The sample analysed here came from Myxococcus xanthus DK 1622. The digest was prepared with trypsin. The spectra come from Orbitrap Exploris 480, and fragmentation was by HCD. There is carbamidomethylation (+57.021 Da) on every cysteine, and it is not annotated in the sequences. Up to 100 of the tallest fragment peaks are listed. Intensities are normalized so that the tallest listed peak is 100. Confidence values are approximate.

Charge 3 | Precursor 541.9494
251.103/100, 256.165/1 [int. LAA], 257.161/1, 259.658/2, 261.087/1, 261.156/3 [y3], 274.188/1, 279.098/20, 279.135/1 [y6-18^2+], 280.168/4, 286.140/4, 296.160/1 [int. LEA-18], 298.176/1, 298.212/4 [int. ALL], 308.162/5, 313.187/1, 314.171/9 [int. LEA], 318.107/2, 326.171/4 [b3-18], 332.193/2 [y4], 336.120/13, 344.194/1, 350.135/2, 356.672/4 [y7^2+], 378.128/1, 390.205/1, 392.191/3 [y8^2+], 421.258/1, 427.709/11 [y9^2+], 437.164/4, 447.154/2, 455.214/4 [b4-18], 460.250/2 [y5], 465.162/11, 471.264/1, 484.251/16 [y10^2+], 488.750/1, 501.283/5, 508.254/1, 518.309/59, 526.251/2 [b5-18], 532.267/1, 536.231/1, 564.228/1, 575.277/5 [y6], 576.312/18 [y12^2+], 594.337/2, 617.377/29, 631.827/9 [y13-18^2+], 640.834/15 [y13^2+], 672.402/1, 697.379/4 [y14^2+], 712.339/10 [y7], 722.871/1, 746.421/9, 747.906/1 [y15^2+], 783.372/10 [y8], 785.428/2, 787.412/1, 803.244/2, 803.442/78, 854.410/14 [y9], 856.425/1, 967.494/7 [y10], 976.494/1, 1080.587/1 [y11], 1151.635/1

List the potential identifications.
ETLEALLAAHDQAGGK
Assignment confidence: almost certain
Likely also present: DYGEVPFVR [z=2] - 274.188 = y2, 279.098 = b2, 336.120 = b3, 421.258 = y3, 465.162 = b4, 518.309 = y4, 564.228 = b5, 617.377 = y5, 746.421 = y6, 803.442 = y7